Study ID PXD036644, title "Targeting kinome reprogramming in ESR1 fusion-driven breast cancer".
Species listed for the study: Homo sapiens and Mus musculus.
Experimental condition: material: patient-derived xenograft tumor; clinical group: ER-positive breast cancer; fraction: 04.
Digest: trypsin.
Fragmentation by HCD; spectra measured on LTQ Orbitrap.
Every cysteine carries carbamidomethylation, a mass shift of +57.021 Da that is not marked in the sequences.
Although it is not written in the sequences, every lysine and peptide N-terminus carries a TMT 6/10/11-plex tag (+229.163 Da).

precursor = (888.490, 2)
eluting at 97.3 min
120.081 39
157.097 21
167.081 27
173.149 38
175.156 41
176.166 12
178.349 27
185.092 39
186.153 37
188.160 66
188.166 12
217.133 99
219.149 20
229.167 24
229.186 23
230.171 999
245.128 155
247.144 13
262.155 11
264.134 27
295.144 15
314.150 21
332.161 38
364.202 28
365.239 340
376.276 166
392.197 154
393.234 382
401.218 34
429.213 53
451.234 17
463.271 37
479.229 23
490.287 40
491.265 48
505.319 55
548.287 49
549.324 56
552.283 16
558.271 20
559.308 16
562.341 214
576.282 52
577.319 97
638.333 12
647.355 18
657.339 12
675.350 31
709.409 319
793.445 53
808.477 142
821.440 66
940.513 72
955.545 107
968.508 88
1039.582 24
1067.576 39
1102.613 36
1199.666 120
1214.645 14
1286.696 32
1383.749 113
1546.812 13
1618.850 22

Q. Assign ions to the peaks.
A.
376.28	y1
505.32	y2
562.34	y3
709.41	y4
808.48	y5
955.55	y6
1102.61	y7
1199.67	y8
1286.70	y9
1383.75	y10
393.23	b1
490.29	b2
577.32	b3
821.44	b5
968.51	b6
1067.58	b7
1214.65	b8
559.31	b3-H2O
365.24	a1
549.32	a3
793.45	a5
940.51	a6
1039.58	a7
157.10	int(PS-CO)
167.08	int(PS-H2O)
185.09	int(PS)
217.13	int(PF-CO)
219.15	int(FV-CO)
245.13	int(PF)
247.14	int(FV)
295.14	int(FF)
314.15	int(SPF-H2O)
332.16	int(SPF)
392.20	int(PFF)
429.21	int(PSPF)
451.23	int(FVFG)
479.23	int(SPFF)
491.27	int(PFFV)
576.28	int(PSPFF)
638.33	int(PFFVF)
675.35	int(PSPFFV)
120.08	immonium F
230.17	intact tag

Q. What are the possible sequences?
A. YPSPFFVFGEK [0.99]